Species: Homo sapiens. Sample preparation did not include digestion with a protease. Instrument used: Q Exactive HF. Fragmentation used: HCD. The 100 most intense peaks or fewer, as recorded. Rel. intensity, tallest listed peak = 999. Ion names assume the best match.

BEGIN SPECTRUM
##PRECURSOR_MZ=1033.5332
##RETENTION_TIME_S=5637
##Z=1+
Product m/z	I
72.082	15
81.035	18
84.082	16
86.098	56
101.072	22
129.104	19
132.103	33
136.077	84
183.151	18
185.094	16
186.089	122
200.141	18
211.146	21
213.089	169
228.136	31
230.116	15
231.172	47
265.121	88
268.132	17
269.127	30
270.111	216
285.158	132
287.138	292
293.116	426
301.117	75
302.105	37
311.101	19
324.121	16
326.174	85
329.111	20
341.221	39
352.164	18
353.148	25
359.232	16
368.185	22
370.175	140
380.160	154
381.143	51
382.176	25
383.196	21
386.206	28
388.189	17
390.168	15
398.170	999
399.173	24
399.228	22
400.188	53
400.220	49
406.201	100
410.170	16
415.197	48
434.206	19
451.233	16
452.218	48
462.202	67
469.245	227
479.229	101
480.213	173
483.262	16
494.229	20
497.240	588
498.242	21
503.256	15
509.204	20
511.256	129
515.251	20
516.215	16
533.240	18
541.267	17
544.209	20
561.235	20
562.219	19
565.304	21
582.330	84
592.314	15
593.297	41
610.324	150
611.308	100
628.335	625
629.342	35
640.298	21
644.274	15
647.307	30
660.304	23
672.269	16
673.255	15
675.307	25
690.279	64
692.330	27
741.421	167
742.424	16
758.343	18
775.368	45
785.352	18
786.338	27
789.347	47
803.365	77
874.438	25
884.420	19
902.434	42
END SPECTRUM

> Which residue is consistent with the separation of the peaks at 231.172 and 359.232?
The spacing of 128.060 matches glutamine (Q), whose residue mass is 128.059.

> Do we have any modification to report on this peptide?
No, none.

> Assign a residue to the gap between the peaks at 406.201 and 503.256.
The gap amounts to 97.055; the matching residue is proline (P) at residue mass 97.053.

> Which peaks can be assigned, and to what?
72.08: immonium V
86.10: immonium L/I
101.07: immonium Q
132.10: y1
136.08: immonium Y
231.17: y2
265.12: a2
270.11: int(PDG)
285.16: int(GQV)
293.12: b2
301.12: int(DGQ)
326.17: int(LPD)
341.22: y3-H2O
359.23: y3
383.20: int(LPDG)
398.17: int(PDGQ)
399.17: int(PDGQ) isotope
399.23: y4-NH3
400.19: int(DGQV)
406.20: b3
497.24: int(PDGQV)
498.24: int(PDGQV) isotope
503.26: b4
610.32: y6-H2O
611.31: y6-NH3
628.34: y6
629.34: y6 isotope
647.31: a6
675.31: b6
741.42: y7
742.42: y7 isotope
775.37: a7
785.35: b7-H2O
786.34: b7-NH3
803.37: b7
874.44: a8
884.42: b8-H2O
902.43: b8

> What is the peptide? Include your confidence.
YELPDGQVI
Posterior probability: 99%

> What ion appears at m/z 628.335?
The peak at m/z 628.335 comes from y6, that is, the last 6 residues (PDGQVI), charge 1+.

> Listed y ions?
y1, y2, y3, y6 and y7.

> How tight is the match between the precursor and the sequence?
We calculate m/z 1033.5201, so the error is +12.7 ppm.

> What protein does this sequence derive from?
Actin, cytoplasmic 2 (ACTG1, P63261), residues 240 to 248 (other genes whose proteins hold it: 11).